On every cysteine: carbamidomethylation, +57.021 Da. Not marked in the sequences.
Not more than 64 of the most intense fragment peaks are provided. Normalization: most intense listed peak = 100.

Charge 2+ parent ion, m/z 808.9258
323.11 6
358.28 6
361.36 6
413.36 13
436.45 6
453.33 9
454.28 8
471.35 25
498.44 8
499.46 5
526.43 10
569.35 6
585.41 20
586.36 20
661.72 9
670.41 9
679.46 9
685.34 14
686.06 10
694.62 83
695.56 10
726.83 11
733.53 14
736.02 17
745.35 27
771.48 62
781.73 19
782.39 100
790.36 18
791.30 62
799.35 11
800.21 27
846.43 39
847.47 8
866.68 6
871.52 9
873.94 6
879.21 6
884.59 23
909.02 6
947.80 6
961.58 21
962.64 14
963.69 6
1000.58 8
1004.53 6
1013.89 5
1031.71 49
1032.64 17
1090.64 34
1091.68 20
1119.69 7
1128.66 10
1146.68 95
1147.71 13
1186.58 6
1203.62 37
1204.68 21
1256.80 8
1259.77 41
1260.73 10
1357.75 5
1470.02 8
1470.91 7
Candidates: {"NDKIDFIWSHTLK": 0.99}
Modifications: none; Matched intensity: 53%; Bonds covered: 11 of 12; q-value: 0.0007; Protein match: Thioredoxin reductase (trxB, P66010); Species: Staphylococcus aureus
Peak identities: 358.28: b3, 361.36: y3, 453.33: b4-H2O, 471.35: b4, 498.44: y4, 569.35: b5-NH3, 585.41: y5, 586.36: b5, 679.46: b11^2, 694.62: y11^2, 733.53: b6, 736.02: b12^2, 771.48: y6, 800.21: parent-H2O^2, 846.43: b7, 847.47: b7 M+1, 866.68: y7-H2O, 884.59: y7, 1004.53: a8, 1031.71: y8, 1032.64: b8, 1119.69: b9, 1128.66: y9-H2O, 1146.68: y9, 1147.71: y9 M+1, 1256.80: b10, 1259.77: y10, 1260.73: y10 M+1, 1357.75: b11

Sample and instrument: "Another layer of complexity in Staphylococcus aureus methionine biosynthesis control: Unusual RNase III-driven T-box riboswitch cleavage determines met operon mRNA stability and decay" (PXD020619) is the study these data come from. The material is from Staphylococcus aureus subsp. aureus str. Newman. Experimental condition: strain: Newman; material: cells; medium: chemically defined medium without methionine; treatment: methionine addition after methionine deprivation; dose: 10 mM methionine. The sample was digested using trypsin. Fragment masses are of low resolution, good to about 0.5 m/z.